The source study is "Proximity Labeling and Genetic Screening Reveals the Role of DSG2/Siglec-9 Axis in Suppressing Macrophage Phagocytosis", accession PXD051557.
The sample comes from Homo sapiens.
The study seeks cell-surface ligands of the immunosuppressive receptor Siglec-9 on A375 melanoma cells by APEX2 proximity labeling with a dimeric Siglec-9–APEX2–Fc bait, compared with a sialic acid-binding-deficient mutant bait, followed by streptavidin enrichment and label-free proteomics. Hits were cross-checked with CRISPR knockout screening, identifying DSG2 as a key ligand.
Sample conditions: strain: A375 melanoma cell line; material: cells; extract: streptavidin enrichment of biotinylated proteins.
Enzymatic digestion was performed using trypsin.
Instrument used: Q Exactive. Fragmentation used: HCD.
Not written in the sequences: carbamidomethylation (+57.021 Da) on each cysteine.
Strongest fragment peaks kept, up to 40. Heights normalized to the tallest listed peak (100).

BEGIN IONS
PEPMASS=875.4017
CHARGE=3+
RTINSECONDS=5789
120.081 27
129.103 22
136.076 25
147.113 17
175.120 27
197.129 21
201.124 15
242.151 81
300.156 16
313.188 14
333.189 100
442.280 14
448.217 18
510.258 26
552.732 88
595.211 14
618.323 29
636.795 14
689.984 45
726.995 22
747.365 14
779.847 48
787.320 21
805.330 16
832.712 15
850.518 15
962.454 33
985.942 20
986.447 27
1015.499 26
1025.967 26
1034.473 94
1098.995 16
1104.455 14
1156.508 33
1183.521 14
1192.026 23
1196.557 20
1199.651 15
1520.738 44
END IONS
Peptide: GALADEPPSLDPVQSFSQEAVDTGR with a calcium ion in place of two protons (+37.947 Da) (unlocalised) [strong]
Protein: Chondroitin sulfate proteoglycan 4 (CSPG4, Q6UVK1) | Position in protein: 1293-1317 | Protein's organism: Homo sapiens
Matched peaks:
m/z 120.081: Imm-F
m/z 175.120: y1+
m/z 197.129: int(PV)
m/z 201.124: int(SL)
m/z 242.151: b3+
m/z 300.156: int(LAD)
m/z 313.188: b4+
m/z 333.189: y3+
m/z 448.217: y4+
m/z 618.323: y6+
m/z 747.365: y7+
m/z 832.712: y23+++
m/z 962.454: y9+
m/z 985.942: y18++
m/z 986.447: y18++ iso1
m/z 1025.967: y19-NH3++
m/z 1034.473: y19++
m/z 1098.995: y20++
m/z 1104.455: b11+
m/z 1156.508: y21++
m/z 1183.521: y22-NH3++
m/z 1192.026: y22++
m/z 1196.557: y11+
m/z 1520.738: y14+